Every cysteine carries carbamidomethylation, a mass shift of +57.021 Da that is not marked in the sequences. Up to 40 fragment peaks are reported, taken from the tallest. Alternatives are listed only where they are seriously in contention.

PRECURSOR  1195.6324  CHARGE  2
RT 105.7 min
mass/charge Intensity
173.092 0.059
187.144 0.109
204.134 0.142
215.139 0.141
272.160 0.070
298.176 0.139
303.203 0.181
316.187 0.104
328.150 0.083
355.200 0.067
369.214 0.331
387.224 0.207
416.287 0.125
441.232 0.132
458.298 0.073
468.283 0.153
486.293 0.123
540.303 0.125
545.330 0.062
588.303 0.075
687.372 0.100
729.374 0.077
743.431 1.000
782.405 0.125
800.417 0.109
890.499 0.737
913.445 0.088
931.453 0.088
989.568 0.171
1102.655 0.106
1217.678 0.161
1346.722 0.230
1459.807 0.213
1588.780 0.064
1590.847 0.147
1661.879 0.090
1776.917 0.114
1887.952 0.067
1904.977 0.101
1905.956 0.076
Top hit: TLTAVQDAMLEDLVFPTEIVGK
Confidence: very strong
Runners-up: none in contention
Modified residues: none | Elemental formula: C107H176N24O35S | Precursor error: +2.2 ppm | Bonds covered: 18 of 21 | From protein: 40S ribosomal protein S7 (Esi_0055_0017, D7G463) | Species: Ectocarpus siliculosus | Precursor neutral mass: 2389.250 Da | Order not shown by the fragments: T1-L2, P16-T17, G21-K22
Peak identities:
int(TA)	173.092
a2	187.144
y2	204.134
b2	215.139
int(TAV)	272.160
b3-H2O	298.176
y3	303.203
b3	316.187
int(PTE)	328.150
b4-H2O	369.214
b4	387.224
y4	416.287
int(PTEI)	441.232
a5	458.298
b5-H2O	468.283
b5	486.293
int(PTEIV)	540.303
y5	545.330
b7	729.374
y7	743.431
b8-H2O	782.405
b8	800.417
y8	890.499
b9-H2O	913.445
b9	931.453
y9	989.568
y10	1102.655
y11	1217.678
y12	1346.722
y13	1459.807
y14	1590.847
y15	1661.879
y16	1776.917
y17-NH3	1887.952
y17	1904.977

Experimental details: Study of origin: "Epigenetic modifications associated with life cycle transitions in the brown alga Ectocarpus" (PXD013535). The sample derives from Ectocarpus siliculosus. Sample conditions: strain: Ec32; material: histones from isolated nuclei; extract: acid-extracted histones, SDS-PAGE gel band, protease digest. Digestion protease: trypsin. Fragmentation: HCD; instrument: Q Exactive HF-X.